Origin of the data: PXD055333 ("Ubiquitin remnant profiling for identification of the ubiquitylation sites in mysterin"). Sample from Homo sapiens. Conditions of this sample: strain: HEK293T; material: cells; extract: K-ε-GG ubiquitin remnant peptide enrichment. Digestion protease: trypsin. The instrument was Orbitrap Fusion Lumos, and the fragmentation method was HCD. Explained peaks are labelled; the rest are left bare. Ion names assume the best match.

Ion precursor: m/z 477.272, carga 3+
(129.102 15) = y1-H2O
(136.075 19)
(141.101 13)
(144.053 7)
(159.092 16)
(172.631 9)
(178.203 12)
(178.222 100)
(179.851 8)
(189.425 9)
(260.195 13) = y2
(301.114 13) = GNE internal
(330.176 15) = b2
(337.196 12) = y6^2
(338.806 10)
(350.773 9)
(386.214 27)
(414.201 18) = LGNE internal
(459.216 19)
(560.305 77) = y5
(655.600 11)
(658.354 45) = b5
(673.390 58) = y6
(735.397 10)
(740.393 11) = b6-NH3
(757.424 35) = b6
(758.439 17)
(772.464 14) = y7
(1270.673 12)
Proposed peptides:
1) SK[+114.0429]ISQVLGNEIK: fairly high
Mods: a diglycine remnant of ubiquitin on K2; Monoisotopic mass: 1428.7936 Da; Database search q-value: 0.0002; Protein match: Tumor protein p53-inducible protein 11 (TP53I11, O14683); Position in protein: 42-53; Taxon: Homo sapiens; Residues whose order the peaks leave open: S1-K2, I3-Q5, G8-E10, I11-K12